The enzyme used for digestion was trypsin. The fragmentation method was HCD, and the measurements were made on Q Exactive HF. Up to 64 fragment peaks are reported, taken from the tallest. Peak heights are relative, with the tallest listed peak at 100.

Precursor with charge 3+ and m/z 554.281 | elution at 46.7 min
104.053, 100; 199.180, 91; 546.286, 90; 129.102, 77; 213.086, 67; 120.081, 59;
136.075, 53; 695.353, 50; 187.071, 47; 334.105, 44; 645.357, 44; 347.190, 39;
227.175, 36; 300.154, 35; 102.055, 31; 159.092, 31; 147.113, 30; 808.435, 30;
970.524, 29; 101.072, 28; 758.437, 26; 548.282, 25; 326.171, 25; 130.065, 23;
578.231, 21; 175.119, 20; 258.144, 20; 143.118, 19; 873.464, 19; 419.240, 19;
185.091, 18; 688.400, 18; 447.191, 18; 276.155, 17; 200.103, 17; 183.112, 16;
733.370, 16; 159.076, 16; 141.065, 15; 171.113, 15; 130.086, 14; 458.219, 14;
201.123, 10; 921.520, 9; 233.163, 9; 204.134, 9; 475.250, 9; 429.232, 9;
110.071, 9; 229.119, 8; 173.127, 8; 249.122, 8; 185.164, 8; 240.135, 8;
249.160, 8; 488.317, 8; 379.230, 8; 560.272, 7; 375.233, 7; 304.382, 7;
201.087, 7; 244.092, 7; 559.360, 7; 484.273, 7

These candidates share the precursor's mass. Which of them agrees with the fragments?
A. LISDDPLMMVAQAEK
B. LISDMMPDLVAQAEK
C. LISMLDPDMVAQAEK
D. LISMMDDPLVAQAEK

The peptide is LISDMMPDLVAQAEK (B). Matches among the b and y ions: 8 for A, 12 for B, 7 for C and 9 for D.

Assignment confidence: 0.99
Interpreted peaks: immonium M 104.05 | a2 199.18 | y5 546.29 | y1-H2O 129.10 | internal-SDM 334.11 | y6 645.36 | y3 347.19 | b2 227.18 | immonium E 102.06 | y1 147.11 | y9 970.52 | immonium Q 101.07 | y7 758.44 | precursor-H2O(3+) 548.28 | internal-PDL 326.17 | y2-H2O 258.14 | y8 873.46 | internal-ISDM 447.19 | y2 276.16 | y1-NH3 130.09 | y4-NH3 458.22 | y4 475.25 | b4 429.23 | b5 560.27